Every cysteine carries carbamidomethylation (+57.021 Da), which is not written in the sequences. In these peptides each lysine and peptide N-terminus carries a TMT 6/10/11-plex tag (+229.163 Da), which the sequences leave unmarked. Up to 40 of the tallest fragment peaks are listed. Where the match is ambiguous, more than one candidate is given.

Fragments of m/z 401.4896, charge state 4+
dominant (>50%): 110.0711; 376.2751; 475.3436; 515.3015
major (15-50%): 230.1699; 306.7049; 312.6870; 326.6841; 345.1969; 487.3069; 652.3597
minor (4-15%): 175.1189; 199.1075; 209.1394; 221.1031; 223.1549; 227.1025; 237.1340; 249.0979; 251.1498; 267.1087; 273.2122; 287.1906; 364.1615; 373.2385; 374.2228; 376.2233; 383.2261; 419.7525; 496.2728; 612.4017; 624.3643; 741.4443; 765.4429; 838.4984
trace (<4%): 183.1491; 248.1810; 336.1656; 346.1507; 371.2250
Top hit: N[Deamidated]GLHLPEHVK
Probability: 0.99
Calculated monoisotopic mass: 1601.9295 Da
Matched intensity: 91%
Source protein: Neurolysin, mitochondrial (Nln, Q91YP2)
Residues whose order the peaks leave open: G2-L3
Fragment ions: imm H = 110.0711; PE-CO internal = 199.1075; HV-CO internal = 209.1394; LH-CO internal = 223.1549; PE internal = 227.1025; cleaved tag = 230.1699; HV internal = 237.1340; EH-H2O internal = 249.0979; LH internal = 251.1498; EH internal = 267.1087; y(3)++ = 306.7049; b(4)++ = 326.6841; b(1) = 345.1969; PEH-H2O internal = 346.1507; PEH internal = 364.1615; y(4)++ = 371.2250; a(2) = 374.2228; y(1) = 376.2751; b(5)++ = 383.2261; y(5)++ = 419.7525; y(2) = 475.3436; a(3) = 487.3069; b(7)++ = 496.2728; b(3) = 515.3015; y(3) = 612.4017; a(4) = 624.3643; b(4) = 652.3597; y(4) = 741.4443; b(5) = 765.4429; y(5) = 838.4984

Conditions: The study covers Homo sapiens and Mus musculus. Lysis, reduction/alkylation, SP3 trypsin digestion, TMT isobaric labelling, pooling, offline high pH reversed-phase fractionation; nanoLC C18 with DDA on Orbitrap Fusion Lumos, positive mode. Sample details: method: TMT isobaric labelling, high pH reversed-phase fractionation, nanoLC-MS/MS DDA; fraction: fraction 11. Proteins were subjected to digestion with trypsin. Acquired with HCD fragmentation.